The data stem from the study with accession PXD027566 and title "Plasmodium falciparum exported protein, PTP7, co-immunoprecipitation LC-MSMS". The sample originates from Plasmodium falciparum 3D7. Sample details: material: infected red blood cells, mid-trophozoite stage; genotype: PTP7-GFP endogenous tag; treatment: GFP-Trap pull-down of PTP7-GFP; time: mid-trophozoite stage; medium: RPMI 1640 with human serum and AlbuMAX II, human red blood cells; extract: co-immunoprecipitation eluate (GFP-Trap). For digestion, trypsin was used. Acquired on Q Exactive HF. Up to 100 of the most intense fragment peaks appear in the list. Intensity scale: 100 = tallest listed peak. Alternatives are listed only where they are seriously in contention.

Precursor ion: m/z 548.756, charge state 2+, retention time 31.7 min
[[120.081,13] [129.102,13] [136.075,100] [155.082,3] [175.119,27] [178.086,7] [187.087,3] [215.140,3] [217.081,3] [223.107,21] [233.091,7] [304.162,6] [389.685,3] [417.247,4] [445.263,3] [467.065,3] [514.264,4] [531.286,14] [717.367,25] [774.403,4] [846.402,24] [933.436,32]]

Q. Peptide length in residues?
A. 8 residues long.

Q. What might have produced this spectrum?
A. YSEWNLER, confident, 99%

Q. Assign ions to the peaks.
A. Y immonium 136.075, y1 175.119, internal-SE 217.081, a2 223.107, b2-H2O 233.091, y2 304.162, y3 417.247, y4-NH3 514.264, y4 531.286, y5 717.367, y6 846.402, y7 933.436

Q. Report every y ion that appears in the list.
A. y1, y2, y3, y4, y5, y6 and y7.

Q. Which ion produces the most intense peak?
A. The ion observed at m/z 136.075 is Y immonium. It represents the immonium ion of tyrosine.

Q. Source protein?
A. non-specific serine/threonine protein kinase (PF3D7_1039000, Q8IJ21), residues 499 to 506.

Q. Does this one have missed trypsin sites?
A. The peptide contains none.